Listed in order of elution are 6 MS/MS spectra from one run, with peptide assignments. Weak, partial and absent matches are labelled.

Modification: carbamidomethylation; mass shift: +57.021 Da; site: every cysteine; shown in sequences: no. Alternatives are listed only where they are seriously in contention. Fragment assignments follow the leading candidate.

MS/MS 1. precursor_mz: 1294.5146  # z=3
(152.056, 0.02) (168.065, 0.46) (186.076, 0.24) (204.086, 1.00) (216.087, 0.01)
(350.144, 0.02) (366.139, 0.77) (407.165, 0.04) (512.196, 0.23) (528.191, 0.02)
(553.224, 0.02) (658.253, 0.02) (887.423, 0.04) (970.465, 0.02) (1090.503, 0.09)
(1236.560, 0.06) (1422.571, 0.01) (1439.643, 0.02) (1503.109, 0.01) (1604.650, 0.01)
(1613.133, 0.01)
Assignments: no ion series assigned
Proposed peptides: unassigned

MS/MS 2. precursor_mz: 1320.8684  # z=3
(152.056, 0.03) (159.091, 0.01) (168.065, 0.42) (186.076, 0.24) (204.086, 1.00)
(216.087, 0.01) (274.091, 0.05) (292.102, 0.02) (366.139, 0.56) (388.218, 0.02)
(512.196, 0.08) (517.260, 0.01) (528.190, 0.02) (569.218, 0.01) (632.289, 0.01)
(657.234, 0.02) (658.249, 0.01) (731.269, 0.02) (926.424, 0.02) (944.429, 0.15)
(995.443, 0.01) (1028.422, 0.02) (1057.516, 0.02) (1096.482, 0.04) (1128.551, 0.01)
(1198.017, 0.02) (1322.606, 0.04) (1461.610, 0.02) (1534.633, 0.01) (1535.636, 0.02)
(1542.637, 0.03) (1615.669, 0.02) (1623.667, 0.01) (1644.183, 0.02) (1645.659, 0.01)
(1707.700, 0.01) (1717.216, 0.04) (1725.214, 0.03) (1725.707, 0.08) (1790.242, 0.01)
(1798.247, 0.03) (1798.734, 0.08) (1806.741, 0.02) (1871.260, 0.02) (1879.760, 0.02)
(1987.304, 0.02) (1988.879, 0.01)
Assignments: 388.22 [y4], 517.26 [y5 +E], 632.29 [y6 +D], 944.43 [y9 +PSQ], 1057.52 [y10 +L], 1128.55 [y11 +A], 926.42 [y9-H2O], 1028.42 [b9-NH3], 168.07 [oxonium HexNAc-2H2O], 186.08 [oxonium HexNAc-H2O], 204.09 [oxonium HexNAc], 366.14 [oxonium HexHexNAc], 512.20 [oxonium HexHexNAcFuc], 528.19 [oxonium Hex2HexNAc], 1096.48 [Y1^2], 1198.02 [Y2^2], 1988.88 [Y0], 159.09 [imm W]
Proposed peptides:
* WNNTGCQALPSQDEGPSK, glycosylated (about 1972 Da of glycan, composition uncertain), probability 0.90

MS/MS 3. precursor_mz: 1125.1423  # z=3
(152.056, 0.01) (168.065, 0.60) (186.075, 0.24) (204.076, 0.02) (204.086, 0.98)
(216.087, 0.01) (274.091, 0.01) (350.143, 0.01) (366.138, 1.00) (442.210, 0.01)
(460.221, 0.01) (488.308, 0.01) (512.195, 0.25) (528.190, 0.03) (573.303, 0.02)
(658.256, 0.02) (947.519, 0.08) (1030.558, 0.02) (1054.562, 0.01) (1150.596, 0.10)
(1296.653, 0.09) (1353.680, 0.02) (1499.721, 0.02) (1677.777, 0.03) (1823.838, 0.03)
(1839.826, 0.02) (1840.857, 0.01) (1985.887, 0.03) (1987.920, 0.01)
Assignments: 488.31 [y4], 460.22 [b4], 573.30 [b5 +L], 442.21 [b4-H2O], 168.07 [oxonium HexNAc-2H2O], 186.08 [oxonium HexNAc-H2O], 204.09 [oxonium HexNAc], 366.14 [oxonium HexHexNAc], 512.20 [oxonium HexHexNAcFuc], 528.19 [oxonium Hex2HexNAc], 947.52 [Y0], 1150.60 [Y1], 1296.65 [Y1+Fuc], 1353.68 [Y2], 1499.72 [Y2+Fuc], 1677.78 [Y4], 1839.83 [Y5]
Proposed peptides:
* NMTLLVEK carrying about 2426 Da of N-glycan of unsettled composition, probability 0.90

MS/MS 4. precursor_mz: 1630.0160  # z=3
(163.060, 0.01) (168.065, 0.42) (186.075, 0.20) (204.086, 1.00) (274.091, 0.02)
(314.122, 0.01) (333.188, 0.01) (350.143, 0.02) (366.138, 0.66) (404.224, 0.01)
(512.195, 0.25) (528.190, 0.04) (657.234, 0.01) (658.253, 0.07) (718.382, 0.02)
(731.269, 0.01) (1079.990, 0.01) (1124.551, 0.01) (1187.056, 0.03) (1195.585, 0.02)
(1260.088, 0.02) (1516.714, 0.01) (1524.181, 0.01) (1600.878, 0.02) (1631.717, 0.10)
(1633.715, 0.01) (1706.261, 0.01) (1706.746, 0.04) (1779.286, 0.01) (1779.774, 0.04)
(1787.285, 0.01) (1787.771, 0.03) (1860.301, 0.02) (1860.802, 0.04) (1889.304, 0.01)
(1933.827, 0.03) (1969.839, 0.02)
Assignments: no ion series assigned
Proposed peptides: unknown

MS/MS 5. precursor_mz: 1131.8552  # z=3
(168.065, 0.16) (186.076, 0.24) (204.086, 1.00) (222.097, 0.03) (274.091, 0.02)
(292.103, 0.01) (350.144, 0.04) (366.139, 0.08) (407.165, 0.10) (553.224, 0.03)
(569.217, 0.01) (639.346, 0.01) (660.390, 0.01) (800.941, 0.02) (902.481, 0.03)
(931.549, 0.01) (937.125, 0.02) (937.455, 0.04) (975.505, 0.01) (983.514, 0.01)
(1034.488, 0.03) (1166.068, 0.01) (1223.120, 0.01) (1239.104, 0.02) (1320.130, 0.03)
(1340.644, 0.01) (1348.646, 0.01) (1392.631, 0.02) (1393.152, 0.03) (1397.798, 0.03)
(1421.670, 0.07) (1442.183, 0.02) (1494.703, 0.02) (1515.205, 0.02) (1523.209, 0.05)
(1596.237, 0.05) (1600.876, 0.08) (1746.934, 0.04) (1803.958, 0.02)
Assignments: 660.39 [y6], 931.55 [y9 +TAV], 639.35 [b7], 168.07 [oxonium HexNAc-2H2O], 186.08 [oxonium HexNAc-H2O], 204.09 [oxonium HexNAc], 274.09 [oxonium NeuAc-H2O], 292.10 [oxonium NeuAc], 366.14 [oxonium HexHexNAc], 800.94 [Y1^2], 902.48 [Y2^2], 983.51 [Y3^2], 1397.80 [Y0], 1600.88 [Y1], 1803.96 [Y2]
Proposed peptides:
* VPGNVTAVLGETLK plus an N-glycan near 1996 Da; its composition is open, probability 0.90

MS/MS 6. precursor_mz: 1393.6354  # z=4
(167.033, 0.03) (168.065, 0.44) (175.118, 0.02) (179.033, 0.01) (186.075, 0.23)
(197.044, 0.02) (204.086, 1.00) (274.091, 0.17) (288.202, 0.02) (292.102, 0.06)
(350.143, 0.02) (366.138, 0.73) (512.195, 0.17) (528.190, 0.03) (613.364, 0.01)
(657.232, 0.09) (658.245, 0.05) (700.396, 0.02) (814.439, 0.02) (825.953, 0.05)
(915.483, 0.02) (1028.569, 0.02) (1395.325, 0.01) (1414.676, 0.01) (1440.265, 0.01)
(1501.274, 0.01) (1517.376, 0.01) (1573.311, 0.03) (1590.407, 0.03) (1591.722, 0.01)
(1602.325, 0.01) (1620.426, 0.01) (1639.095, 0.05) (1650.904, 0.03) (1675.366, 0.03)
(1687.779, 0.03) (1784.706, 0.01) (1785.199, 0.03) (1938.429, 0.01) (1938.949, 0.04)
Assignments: no ion series assigned
Proposed peptides: unknown

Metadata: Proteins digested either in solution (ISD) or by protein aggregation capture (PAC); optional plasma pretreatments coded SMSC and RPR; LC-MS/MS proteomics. The proteins were cleaved with trypsin. Fragmentation = HCD.